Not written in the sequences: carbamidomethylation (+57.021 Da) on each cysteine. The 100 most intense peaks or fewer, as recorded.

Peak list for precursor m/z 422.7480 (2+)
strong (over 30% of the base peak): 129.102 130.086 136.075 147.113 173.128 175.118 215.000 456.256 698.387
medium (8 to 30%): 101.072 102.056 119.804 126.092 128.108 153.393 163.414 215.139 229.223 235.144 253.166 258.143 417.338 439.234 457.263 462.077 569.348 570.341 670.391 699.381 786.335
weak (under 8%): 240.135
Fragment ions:
imm. E 102.056
y1-H2O 129.102
y1-NH3 130.086
y1 147.113
b2-NH3 253.166
y2-H2O 258.143
b4-NH3 439.234
b4 456.256
b4 iso1 457.263
b5 569.348
a6 670.391
b6 698.387
Candidates:
1. IRADLEK (probable)
PTMs: none
Calculated monoisotopic mass: 843.4814 Da
Error: +0.0 ppm
Explained intensity: 52%
Protein match: Small ribosomal subunit protein uS3 (rpsC, P9WH37)
Species: Mycobacterium tuberculosis
Order not fixed by the main ion series: I1-D4

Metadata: The sample was obtained from Mycobacterium tuberculosis. Sample conditions: material: cells; medium: Middlebrook 7H9 with OADC; extract: whole-cell lysate, in-gel trypsin digest. Digestion enzyme: trypsin. MS/MS acquired on Q Exactive.